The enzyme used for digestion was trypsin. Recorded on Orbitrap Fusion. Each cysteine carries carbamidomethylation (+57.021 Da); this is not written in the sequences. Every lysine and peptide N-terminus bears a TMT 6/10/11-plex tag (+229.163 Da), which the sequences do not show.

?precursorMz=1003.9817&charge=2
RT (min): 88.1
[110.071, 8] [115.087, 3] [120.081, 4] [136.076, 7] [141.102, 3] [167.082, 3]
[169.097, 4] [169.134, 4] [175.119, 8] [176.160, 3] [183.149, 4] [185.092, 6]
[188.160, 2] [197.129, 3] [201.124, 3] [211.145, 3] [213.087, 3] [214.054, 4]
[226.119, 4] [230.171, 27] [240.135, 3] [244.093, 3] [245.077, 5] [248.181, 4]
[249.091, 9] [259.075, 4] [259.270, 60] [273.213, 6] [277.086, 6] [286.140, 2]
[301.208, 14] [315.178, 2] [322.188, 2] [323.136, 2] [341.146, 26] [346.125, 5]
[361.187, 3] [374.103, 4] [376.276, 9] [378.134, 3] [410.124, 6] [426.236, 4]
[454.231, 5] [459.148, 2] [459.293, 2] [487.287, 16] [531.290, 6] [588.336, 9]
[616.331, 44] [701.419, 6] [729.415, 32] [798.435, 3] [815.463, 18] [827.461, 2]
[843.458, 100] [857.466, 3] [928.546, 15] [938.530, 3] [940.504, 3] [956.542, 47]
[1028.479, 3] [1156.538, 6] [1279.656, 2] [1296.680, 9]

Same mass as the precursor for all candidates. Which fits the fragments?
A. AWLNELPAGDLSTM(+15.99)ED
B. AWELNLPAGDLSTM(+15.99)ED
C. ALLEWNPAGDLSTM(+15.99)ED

B
Matched ions (b and y): 6 for A, 8 for B and 4 for C.

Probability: 99%
Explained peaks: int(PA-CO) 141.102; int(PA) 169.097; int(LP-CO) 183.149; int(LS) 201.124; int(LP) 211.145; int(PAG) 226.119; intact tag 230.171; int(AGD) 244.093; y2-H2O 245.077; int(TM(+15.99)) 249.091; int(M(+15.99)E-H2O) 259.075; a1 273.213; int(M(+15.99)E) 277.086; int(GDL) 286.140; b1 301.208; int(PAGD) 341.146; y3-CH4SO 346.125; int(TM(+15.99)E) 378.134; y3 410.124; int(PAGDL) 454.231; a2 459.293; b2 487.287; a3 588.336; b3 616.331; a4 701.419; b4 729.415; a5 815.463; b5 843.458; a6 928.546; b6-H2O 938.530; b6 956.542; b10-NH3 1279.656; b10 1296.680